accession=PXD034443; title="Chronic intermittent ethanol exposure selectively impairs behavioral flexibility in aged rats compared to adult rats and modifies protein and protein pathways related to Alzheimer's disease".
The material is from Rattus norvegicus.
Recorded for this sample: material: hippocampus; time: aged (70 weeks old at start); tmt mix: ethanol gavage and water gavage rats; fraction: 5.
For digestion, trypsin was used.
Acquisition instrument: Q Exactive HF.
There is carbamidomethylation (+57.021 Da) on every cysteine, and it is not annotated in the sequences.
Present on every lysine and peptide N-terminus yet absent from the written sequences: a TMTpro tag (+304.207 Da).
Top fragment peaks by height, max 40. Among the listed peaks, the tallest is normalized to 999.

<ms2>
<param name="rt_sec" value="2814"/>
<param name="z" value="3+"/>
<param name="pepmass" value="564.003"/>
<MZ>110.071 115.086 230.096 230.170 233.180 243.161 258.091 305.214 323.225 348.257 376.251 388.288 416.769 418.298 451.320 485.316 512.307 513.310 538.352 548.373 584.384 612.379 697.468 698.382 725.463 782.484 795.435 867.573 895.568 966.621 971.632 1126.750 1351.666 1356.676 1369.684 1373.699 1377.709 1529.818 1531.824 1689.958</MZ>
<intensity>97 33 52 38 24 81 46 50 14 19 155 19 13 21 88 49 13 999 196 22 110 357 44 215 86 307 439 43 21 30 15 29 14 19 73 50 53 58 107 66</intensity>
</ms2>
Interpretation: AHVIGIPCSK (99%)
Calculated monoisotopic mass: 1688.9893 Da
Explained intensity: 81%
Cleavages seen: 9 of 9
Measured neutral mass: 1688.987 Da
Fragment matches: 110.07 imm. H | 230.10 internal-PC-CO | 258.09 internal-PC | 305.21 whole tag | 348.26 a1 | 376.25 b1 | 451.32 y1 | 485.32 a2 | 513.31 b2 | 538.35 y2 | 584.38 a3 | 612.38 b3 | 697.47 a4 | 698.38 y3 | 725.46 b4 | 782.48 b5 | 795.44 y4 | 867.57 a6 | 895.57 b6